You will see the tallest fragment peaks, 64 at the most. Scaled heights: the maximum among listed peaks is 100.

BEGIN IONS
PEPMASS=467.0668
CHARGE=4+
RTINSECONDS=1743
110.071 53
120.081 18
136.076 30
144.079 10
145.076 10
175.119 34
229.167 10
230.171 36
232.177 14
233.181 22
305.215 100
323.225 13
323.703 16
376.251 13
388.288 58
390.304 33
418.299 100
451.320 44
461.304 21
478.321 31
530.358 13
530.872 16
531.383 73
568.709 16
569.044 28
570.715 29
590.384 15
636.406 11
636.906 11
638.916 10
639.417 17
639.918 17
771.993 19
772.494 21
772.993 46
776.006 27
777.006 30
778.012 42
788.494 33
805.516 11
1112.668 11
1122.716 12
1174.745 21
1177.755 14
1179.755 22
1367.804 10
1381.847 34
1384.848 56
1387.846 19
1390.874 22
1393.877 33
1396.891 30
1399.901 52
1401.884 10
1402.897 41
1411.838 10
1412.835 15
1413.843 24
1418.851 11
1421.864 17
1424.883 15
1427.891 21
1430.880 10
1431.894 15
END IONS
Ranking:
  (tmtpro)-ILPK(tmtpro)PTRK(tmtpro) | confident
Theoretical neutral mass: 1864.2444 Da
Share of listed intensity explained: 24%
Protein match: Small ribosomal subunit protein eS7 (RPS7, P62081)
Location: 100-107
Neutral mass: 1864.238 Da
Identified fragments: [(305.22, "tag ion"), (390.30, "a1"), (418.30, "b1"), (451.32, "y1"), (530.87, "b4^2+"), (531.38, "b2"), (788.49, "y4-NH3"), (805.52, "y4")]

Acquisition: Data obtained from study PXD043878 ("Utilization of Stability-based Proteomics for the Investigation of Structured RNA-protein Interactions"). The sample material stems from Homo sapiens. Conditions of this sample: strain: LNCaP; material: nuclear lysate. The peptides result from digestion with trypsin. Fragmentation was carried out by HCD, with Orbitrap Exploris 480 as the instrument.